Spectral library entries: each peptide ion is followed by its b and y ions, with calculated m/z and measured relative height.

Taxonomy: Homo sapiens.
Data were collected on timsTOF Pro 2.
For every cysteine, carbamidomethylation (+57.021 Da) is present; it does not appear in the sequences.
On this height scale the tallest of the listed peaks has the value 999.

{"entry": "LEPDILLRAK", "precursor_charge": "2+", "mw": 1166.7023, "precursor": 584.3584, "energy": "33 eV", "peaks": {"243.134": [700, "b2"],"374.251": [194, "y3"],"455.214": [21, "b4"],"487.335": [442, "y4"],"568.298": [540, "b5"],"600.419": [581, "y5"],"681.382": [166, "b6"],"713.503": [946, "y6"],"828.530": [773, "y7"],"925.583": [999, "y8"],"950.567": [139, "b8"],"1021.604": [91, "b9"],"1054.625": [205, "y9"]}}

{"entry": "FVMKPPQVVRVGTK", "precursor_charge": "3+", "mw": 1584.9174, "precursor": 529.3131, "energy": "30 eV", "peaks": {"247.144": [113, "b2"],"280.679": [157, "y5 2+"],"305.182": [66, "y3"],"378.185": [72, "b3"],"414.725": [176, "b7 2+"],"464.260": [162, "b8 2+"],"492.303": [210, "y9 2+"],"540.830": [999, "y10 2+"],"560.352": [287, "y5"],"603.332": [128, "b5"],"604.877": [169, "y11 2+"],"641.379": [11, "b11 2+"],"659.420": [83, "y6"],"670.398": [552, "y12 2+"],"700.385": [108, "b6"],"719.932": [160, "y13 2+"],"720.413": [129, "b13 2+"],"758.488": [190, "y7"],"828.444": [58, "b7"],"886.547": [70, "y8"],"927.512": [75, "b8"],"983.600": [183, "y9"],"1080.652": [199, "y10"],"1208.747": [60, "y11"]}}

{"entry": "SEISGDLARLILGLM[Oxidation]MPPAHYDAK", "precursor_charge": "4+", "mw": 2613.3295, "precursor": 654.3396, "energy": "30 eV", "peaks": {"417.198": [798, "b4"],"449.725": [984, "y8 2+"],"496.240": [962, "y4"],"515.245": [693, "y9 2+"],"588.762": [999, "y10 2+"],"589.246": [425, "b6"],"645.305": [820, "y11 2+"],"663.375": [932, "b13 2+"],"673.815": [753, "y12 2+"],"702.330": [432, "b7"],"704.336": [917, "y6"],"730.357": [455, "y13 2+"],"801.389": [261, "y7"],"898.442": [634, "y8"],"1029.482": [477, "y9"],"1042.553": [410, "b10"],"1143.093": [790, "y21 2+"],"1155.637": [544, "b11"],"1176.518": [216, "y10"],"1268.721": [328, "b12"],"1289.602": [373, "y11"],"1346.623": [492, "y12"]}}

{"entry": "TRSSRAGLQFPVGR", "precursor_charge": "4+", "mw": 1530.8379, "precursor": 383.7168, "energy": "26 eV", "peaks": {"232.140": [358, "y2"],"294.664": [337, "b5 2+"],"331.209": [434, "y3"],"358.694": [440, "b7 2+"],"415.236": [252, "b8 2+"],"428.262": [999, "y4"],"432.220": [231, "b4"],"479.265": [557, "b9 2+"],"588.321": [307, "b5"],"716.380": [130, "b7"],"957.522": [326, "b9"]}}

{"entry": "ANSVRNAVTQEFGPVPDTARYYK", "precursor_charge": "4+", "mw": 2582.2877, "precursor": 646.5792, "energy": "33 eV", "peaks": {"237.123": [418, "y3 2+"],"273.119": [672, "b3"],"310.176": [386, "y2"],"357.188": [386, "b7 2+"],"401.216": [654, "y6 2+"],"406.722": [795, "b8 2+"],"457.246": [554, "b9 2+"],"473.239": [281, "y3"],"507.256": [690, "y8 2+"],"521.275": [554, "b10 2+"],"556.790": [649, "y9 2+"],"585.797": [572, "b11 2+"],"605.317": [527, "y10 2+"],"629.341": [200, "y4"],"633.828": [999, "y11 2+"],"642.332": [300, "b6"],"659.331": [559, "b12 2+"],"687.842": [445, "b13 2+"],"707.362": [745, "y12 2+"],"713.369": [667, "b7"],"771.883": [636, "y13 2+"],"801.425": [136, "y6"],"812.437": [368, "b8"],"835.912": [545, "y14 2+"],"886.436": [731, "y15 2+"],"913.485": [395, "b9"],"916.452": [422, "y7"],"935.970": [100, "y16 2+"],"1013.505": [595, "y8"],"1112.573": [372, "y9"],"1137.567": [268, "b21 2+"],"1209.626": [472, "y10"],"1266.648": [159, "y11"],"1317.655": [204, "b12"]}}

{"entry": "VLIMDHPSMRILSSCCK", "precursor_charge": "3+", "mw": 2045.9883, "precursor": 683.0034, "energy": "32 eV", "peaks": {"326.244": [457, "b3"],"512.257": [324, "y8 2+"],"572.311": [372, "b5"],"641.238": [255, "y5"],"647.344": [999, "b11 2+"],"669.820": [664, "y11 2+"],"709.370": [266, "b6"],"738.349": [531, "y12 2+"],"790.918": [834, "b14 2+"],"795.863": [733, "y13 2+"],"861.383": [834, "y14 2+"],"867.406": [430, "y7"],"893.455": [462, "b8"],"917.925": [526, "y15 2+"],"950.949": [53, "b16 2+"],"974.467": [494, "y16 2+"],"1241.580": [213, "y10"]}}